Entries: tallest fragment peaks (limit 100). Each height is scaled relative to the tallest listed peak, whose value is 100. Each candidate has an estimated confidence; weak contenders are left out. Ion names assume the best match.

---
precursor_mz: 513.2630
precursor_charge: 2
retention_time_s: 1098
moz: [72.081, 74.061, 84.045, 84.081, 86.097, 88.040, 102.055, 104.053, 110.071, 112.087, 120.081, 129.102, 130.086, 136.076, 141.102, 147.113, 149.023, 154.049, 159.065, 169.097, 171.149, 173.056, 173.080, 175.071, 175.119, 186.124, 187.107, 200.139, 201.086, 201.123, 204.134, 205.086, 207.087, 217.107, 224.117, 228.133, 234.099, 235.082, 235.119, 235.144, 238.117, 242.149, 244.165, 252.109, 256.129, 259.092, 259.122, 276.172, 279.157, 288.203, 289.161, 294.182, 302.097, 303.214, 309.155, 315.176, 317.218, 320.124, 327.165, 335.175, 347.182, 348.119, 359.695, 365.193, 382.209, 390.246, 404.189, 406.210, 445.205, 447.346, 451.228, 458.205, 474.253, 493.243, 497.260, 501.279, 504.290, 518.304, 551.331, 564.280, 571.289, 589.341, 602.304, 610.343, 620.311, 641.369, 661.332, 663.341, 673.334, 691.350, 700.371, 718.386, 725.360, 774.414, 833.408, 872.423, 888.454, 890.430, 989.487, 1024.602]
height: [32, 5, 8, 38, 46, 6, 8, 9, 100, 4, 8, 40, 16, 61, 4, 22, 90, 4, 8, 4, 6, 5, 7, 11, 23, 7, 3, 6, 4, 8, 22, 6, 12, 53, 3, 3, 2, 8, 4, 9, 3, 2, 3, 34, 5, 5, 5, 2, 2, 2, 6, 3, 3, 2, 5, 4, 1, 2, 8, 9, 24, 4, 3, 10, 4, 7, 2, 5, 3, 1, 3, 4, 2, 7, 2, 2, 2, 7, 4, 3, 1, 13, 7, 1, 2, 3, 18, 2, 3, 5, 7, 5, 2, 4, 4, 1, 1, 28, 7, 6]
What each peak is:
immonium H: 110.071
immonium L/I: 86.097
y1-H2O: 129.102
immonium K-NH3: 84.081
b2: 252.109
b3-H2O: 347.182
y2: 204.134
y1: 147.113
y7: 661.332
y1-NH3: 130.086
b3: 365.193
immonium M: 104.053
y3: 335.175
b2-NH3: 235.082
int(PASA): 327.165
y2-H2O: 186.124
b6-H2O: 602.304
y5: 493.243
b7: 691.350
y4: 406.210
int(PAS): 256.129
y8: 774.414
int(PASAM): 458.205
y2-NH3: 187.107
y5-H2O 2+: 238.117
b7-H2O: 673.334
y6: 564.280
a2: 224.117
b2-H2O: 234.099
b6: 620.311
y9: 888.454
Interpretation: HNLPASAMGK (99%)
Mods: none; Elemental formula: C43H72N14O13S; Monoisotopic mass: 1024.5124 Da; Error: -0.9 ppm; Matched intensity: 45%

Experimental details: Origin (species): Schistosoma mansoni. Sample conditions: material: male posterior third (back end); time: adult, 45 days after mouse infection; sex: male. The protein sample was treated with trypsin for digestion.